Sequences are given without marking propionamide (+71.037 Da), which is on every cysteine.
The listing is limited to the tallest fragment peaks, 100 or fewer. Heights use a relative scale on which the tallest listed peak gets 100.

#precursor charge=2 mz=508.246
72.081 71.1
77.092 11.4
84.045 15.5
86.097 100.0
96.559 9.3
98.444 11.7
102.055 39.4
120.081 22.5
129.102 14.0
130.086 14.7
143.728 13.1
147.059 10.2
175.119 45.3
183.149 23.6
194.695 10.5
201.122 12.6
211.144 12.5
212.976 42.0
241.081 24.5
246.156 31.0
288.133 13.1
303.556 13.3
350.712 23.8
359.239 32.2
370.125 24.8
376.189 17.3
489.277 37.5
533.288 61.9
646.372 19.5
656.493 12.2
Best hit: [-17.0265]-QEELCLAR
Match probability: 99%
Lower-ranked matches: none
Elemental formula: C42H70N12O15S; Theoretical neutral mass: 1014.4804 Da; Explained intensity: 50%; Bonds covered: 6 of 7
Marked peaks: 84.05 (a1); 86.10 (imm(L/I)); 102.06 (imm(E)); 175.12 (y1); 241.08 (b2); 246.16 (y2); 359.24 (y3); 370.13 (b3); 533.29 (y4); 646.37 (y5)

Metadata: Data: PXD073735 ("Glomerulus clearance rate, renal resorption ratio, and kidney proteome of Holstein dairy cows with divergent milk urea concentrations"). Sample origin: Bos taurus. Recorded for this sample: strain: German Holstein; material: kidney cortex and medulla; medium: total mixed ration, 15% crude protein. Cleavage enzyme: trypsin. Instrument = Q Exactive HF.